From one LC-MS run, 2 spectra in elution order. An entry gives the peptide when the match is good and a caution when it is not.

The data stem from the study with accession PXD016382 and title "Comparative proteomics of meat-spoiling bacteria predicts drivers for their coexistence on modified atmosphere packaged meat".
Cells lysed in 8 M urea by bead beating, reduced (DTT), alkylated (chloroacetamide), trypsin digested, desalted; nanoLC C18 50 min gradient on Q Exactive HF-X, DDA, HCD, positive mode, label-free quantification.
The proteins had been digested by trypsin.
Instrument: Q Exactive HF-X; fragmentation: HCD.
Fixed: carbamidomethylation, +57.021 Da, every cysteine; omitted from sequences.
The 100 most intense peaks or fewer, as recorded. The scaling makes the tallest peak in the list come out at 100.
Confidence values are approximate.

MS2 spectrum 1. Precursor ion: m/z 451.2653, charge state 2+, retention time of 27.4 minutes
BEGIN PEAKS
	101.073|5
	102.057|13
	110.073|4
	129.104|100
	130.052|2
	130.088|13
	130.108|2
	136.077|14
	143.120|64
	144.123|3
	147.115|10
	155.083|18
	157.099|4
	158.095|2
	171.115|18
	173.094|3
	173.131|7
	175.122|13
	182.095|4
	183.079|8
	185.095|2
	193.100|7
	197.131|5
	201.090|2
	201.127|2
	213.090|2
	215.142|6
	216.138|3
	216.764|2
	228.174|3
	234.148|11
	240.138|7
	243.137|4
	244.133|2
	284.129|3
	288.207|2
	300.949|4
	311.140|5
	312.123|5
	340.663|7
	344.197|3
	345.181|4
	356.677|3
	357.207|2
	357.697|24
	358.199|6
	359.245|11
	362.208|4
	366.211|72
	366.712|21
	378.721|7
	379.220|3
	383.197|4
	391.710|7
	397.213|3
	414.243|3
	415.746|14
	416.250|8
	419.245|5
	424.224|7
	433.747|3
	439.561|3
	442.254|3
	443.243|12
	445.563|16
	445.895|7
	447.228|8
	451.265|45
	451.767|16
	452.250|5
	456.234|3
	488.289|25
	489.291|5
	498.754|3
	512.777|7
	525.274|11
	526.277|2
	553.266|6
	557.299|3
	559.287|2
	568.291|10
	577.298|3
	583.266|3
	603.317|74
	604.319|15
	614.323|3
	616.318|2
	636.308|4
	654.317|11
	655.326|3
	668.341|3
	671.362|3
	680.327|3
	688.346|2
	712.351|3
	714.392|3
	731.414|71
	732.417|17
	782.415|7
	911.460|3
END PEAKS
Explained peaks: none
Peptide: no peptide assigned

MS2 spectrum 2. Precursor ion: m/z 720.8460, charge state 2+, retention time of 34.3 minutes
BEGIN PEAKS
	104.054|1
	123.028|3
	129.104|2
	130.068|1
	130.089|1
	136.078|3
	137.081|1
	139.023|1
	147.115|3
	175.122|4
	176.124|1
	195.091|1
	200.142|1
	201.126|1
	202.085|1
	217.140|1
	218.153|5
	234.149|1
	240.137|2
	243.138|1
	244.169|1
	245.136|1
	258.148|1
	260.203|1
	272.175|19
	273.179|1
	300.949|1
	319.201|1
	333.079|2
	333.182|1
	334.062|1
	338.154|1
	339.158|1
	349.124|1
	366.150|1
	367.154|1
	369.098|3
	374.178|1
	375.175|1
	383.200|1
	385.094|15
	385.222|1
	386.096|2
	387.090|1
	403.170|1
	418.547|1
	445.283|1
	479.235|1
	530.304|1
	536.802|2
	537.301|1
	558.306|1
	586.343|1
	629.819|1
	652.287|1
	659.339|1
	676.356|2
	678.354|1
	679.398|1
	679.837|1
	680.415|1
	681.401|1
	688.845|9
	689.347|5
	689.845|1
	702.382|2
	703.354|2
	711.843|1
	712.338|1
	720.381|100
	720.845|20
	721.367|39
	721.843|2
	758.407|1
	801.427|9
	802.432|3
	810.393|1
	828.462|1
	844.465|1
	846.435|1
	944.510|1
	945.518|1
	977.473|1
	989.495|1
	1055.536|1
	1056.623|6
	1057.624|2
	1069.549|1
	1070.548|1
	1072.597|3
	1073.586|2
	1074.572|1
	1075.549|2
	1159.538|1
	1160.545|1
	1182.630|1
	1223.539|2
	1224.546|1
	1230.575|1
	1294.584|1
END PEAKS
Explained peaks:
147.115  y1 +K
218.153  y2 +A
333.182  y3 +D
652.287  y6 +GMM
385.222  b3 +LRD
846.435  b8
977.473  b9 +M
1223.539  b11 +MD
1294.584  b12 +A
129.104  y1-18
130.089  y1-17
200.142  y2-18
201.126  y2-17
1159.538  b11-64
1230.575  b12-64
688.845  precursor-64(2+)
711.843  precursor-18(2+)
712.338  precursor-17(2+)
720.845  precursor(2+)
104.054  M immonium
689.347  precursor-64(2+) M+1
689.845  precursor-64(2+) M+2
1160.545  b11-64 M+1
1224.546  b11 M+1
Peptide: LRDM(ox)TGVGMMDAK
Certainty: probable
Could also be: none
Bond coverage: 7 of 12; Order not shown by the fragments: L1-D3, M4-V7